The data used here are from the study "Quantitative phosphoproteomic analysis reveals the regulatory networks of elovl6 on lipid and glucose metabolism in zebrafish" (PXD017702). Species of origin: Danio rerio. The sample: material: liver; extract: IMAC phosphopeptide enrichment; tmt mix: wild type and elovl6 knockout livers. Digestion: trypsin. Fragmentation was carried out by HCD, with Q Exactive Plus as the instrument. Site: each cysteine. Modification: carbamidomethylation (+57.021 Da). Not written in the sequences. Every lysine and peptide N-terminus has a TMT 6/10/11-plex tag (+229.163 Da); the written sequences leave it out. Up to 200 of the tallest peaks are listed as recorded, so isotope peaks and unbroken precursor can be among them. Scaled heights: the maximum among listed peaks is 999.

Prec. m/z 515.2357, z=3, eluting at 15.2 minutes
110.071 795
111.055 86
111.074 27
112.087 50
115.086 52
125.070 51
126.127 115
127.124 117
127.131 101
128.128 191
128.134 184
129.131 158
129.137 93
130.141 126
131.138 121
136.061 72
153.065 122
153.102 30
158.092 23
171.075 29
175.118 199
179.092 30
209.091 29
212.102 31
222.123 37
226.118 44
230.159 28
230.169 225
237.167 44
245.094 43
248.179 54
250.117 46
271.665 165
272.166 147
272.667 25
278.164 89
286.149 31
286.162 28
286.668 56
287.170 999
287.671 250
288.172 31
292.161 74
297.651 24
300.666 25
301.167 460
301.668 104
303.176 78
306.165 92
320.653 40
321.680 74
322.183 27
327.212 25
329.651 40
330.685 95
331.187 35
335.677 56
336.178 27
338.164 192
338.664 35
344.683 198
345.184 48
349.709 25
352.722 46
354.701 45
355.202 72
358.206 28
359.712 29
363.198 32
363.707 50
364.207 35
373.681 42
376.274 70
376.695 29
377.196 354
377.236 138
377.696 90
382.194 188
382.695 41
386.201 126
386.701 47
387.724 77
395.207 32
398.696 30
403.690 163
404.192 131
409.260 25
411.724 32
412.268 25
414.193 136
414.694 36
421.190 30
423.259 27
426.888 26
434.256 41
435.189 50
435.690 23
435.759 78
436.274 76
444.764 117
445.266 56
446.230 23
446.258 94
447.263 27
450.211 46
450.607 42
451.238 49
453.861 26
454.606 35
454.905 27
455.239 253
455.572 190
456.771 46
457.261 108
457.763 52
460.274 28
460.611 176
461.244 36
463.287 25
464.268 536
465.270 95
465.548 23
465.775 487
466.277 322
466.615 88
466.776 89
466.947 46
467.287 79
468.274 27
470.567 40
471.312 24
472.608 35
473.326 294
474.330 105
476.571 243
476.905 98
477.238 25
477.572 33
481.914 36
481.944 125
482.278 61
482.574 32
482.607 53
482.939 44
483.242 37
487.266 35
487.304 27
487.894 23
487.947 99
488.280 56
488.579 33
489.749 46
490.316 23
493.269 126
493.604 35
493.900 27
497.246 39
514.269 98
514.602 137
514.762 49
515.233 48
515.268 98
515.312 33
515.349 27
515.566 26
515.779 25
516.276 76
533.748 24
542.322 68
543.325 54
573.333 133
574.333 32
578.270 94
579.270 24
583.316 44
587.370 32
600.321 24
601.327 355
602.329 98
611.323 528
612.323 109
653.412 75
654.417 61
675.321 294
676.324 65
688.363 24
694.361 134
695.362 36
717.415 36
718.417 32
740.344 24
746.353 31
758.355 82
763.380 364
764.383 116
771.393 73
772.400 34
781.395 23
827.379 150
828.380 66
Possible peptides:
1. FSHST(+79.97)PQM(+15.99)QR [probable, 90%]
2. FSHS(+79.97)TPQM(+15.99)QR [outside chance, 10%]
The site of the modification is ambiguous.
Modifications: phosphorylation on T5 and oxidation on M8 | Error: -0.0 ppm | Cleavages seen: 9 of 9 | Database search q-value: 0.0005 | Observed mass: 1542.685 Da | Order not fixed by the main ion series: none
Fragment annotation under the best match: imm. H = 110.071, imm. H isotope = 111.074, imm. R-NH3 = 112.087, tag reporter = 126.127, tag reporter = 127.124, tag reporter = 127.131, tag reporter = 128.128, tag reporter = 128.134, tag reporter = 129.131, tag reporter = 129.137, tag reporter = 130.141, tag reporter = 131.138, y(1)-NH3 = 158.092, y(1) = 175.118, whole tag = 230.169, y(2)-NH3 = 286.149, b(3)-H2O++ = 292.161, b(3)++ = 301.167, b(3)++ isotope = 301.668, y(2) = 303.176, y(5)-CH4SO++ = 306.165, y(5)-NH3++ = 329.651, b(4)-H2O++ = 335.677, b(4)-H2O++ isotope = 336.178, y(5)++ = 338.164, y(5)++ isotope = 338.664, b(4)++ = 344.683, b(4)++ isotope = 345.184, b(1) = 377.236, b(5)-H3PO4++ = 386.201, b(5)-H3PO4++ isotope = 386.701, b(5)++ = 435.189, b(5)++ isotope = 435.690, a(2) = 436.274, b(2)-H2O = 446.258, b(2)-H2O isotope = 447.263, y(3) = 450.211, b(2) = 464.268, b(2) isotope = 465.270, precursor-H3PO4+++ = 482.574, precursor-CH4SO+++ = 493.900, y(4)-CH4SO = 514.269, precursor+++ = 515.233, a(3) = 573.333, a(3) isotope = 574.333, y(4) = 578.270, y(4) isotope = 579.270, b(3)-H2O = 583.316, b(3) = 601.327, b(3) isotope = 602.329, y(5)-CH4SO = 611.323, y(5)-CH4SO isotope = 612.323, y(5) = 675.321, y(5) isotope = 676.324, b(4) = 688.363, y(6)-H3PO4 = 758.355, b(5)-H3PO4 = 771.393, b(5)-H3PO4 isotope = 772.400